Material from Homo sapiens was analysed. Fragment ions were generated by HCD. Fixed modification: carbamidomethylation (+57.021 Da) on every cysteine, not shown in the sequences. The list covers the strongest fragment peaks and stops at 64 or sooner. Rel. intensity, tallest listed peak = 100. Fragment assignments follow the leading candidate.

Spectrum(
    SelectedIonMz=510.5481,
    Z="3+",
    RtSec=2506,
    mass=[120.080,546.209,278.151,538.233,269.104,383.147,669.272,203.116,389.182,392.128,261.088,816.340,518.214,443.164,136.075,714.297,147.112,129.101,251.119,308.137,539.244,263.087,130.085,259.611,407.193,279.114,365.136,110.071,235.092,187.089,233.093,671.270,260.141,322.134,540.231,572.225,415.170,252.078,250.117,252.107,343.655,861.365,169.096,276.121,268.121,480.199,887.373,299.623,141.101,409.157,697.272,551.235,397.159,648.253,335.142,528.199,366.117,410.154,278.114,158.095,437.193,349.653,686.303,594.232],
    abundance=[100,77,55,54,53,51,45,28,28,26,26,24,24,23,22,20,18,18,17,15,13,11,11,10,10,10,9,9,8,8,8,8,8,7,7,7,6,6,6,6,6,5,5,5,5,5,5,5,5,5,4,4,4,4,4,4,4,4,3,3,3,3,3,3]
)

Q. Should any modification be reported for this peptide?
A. None.

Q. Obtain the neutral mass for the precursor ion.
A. 1528.622 Da = 3 × (m/z − 1.00728).

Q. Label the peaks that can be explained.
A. F immonium = 120.080, b4 = 546.209, y2 = 278.151, y4 = 538.233, b2 = 269.104, b3 = 383.147, y5 = 669.272, y3-H2O = 389.182, int MME = 392.128, int ME = 261.088, y6 = 816.340, a4 = 518.214, Y immonium = 136.075, b6 = 714.297, y1 = 147.112, y1-H2O = 129.101, int FM-CO = 251.119, int MM = 263.087, y1-NH3 = 130.085, y3 = 407.193, int FM = 279.114, b3-H2O = 365.136, H immonium = 110.071, int MM-CO = 235.092, int ME-CO = 233.093, y2-H2O = 260.141, b5++ = 322.134, int HNY = 415.170, int HN = 252.107, b7 = 861.365, int PA = 169.096, y7 = 887.373, int PA-CO = 141.101, b6-NH3 = 697.272, y5++ = 335.142, b4-H2O = 528.199, b3-NH3 = 366.117, int FMM = 410.154, a6 = 686.303

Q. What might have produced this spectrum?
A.
* MHNYPAFMMEMK: 99%

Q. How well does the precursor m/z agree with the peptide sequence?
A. Error in ppm: -7.2 (calculated m/z 510.5518).